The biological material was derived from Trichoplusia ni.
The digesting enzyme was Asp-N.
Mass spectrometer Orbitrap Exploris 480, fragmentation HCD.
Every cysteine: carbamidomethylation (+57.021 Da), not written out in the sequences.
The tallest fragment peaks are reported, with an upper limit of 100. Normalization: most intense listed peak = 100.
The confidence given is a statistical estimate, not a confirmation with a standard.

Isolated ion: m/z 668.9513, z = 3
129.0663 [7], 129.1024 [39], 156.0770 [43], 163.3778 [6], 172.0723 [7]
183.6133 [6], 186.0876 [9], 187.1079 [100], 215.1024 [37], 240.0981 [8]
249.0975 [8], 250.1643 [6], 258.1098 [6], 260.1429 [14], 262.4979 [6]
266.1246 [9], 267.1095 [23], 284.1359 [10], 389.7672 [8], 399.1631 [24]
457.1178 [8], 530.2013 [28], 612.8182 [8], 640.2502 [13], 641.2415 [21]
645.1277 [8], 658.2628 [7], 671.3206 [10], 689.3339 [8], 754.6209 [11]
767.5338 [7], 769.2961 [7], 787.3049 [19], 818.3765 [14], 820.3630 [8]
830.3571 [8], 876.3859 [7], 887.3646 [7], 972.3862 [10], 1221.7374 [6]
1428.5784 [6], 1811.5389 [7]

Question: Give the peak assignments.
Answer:
156.0770,y1
284.1359,y2
399.1631,y3
530.2013,y4
658.2628,y5
787.3049,y6
972.3862,y8
830.3571,y14++
215.1024,b2
689.3339,b6
818.3765,b7
266.1246,y2-H2O
267.1095,y2-NH3
640.2502,y5-H2O
641.2415,y5-NH3
769.2961,y6-H2O
887.3646,y15-NH3++
671.3206,b6-H2O
187.1079,a2
172.0723,int NG
186.0876,int GQ
240.0981,int QE-H2O
258.1098,int QE
260.1429,int MK

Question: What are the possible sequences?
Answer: DVMKSQETNGQEQMDQH
Conf.: 0.99